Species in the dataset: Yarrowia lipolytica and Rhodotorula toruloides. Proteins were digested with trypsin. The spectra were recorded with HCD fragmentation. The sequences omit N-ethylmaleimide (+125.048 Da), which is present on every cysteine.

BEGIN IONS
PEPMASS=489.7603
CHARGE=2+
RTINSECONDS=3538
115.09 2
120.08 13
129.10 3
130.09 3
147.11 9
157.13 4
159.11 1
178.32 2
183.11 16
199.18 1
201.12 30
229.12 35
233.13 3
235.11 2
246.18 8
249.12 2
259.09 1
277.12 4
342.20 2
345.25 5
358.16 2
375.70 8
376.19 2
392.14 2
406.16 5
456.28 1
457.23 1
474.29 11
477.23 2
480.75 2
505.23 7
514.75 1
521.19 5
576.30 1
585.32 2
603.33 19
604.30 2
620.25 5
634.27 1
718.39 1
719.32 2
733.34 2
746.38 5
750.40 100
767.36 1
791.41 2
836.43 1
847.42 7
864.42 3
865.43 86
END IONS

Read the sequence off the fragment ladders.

The neutral mass is 977.506 Da for the 2+ precursor at m/z 489.7603.

The y-ion series, read from the C-terminus, with a start of 19.018 (water plus a proton):
y1 147.11: +128.09 = K
y2 246.18: +99.07 = V
y3 345.25: +99.07 = V
y4 474.29: +129.04 = E
y5 603.33: +129.04 = E
y6 750.40: +147.07 = F
y7 865.43: +115.03 = D
Spacing between the final y ion and MH+: 113.08 = L/I

b ladder as read from the N-terminus, with a proton (1.007) as the base:
b2 229.12: +228.11 = a gap that could be D + L/I, or E + V, or M + P
b3 376.19: +147.07 = F
b4 505.23: +129.04 = E
b5 634.27: +129.04 = E
b6 733.34: +99.07 = V
Spacing between the final b ion and MH+ minus water: 227.16 = a gap that could be K + V

The matched peptide reads LDFEEVVK and has a calculated mass of 977.507 Da. The mass differences alone cannot distinguish L from I.

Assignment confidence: 0.99
Matched peaks:
750.40 y6
865.43 y7
229.12 b2
201.12 a2
603.33 y5
120.08 immonium F
474.29 y4
147.11 y1
375.70 y6 2+
246.18 y2
505.23 b4
847.42 y7-H2O
521.19 int DFEE
406.16 int FEE
345.25 y3
277.12 int FE
130.09 y1-NH3
129.10 y1-H2O
585.32 y5-H2O
477.23 a4
376.19 b3
392.14 int DFE
733.34 b6
358.16 int EEV
249.12 int FE-CO
480.75 precursor-H2O 2+
259.09 int EE
456.28 y4-H2O
457.23 int EEVV
634.27 b5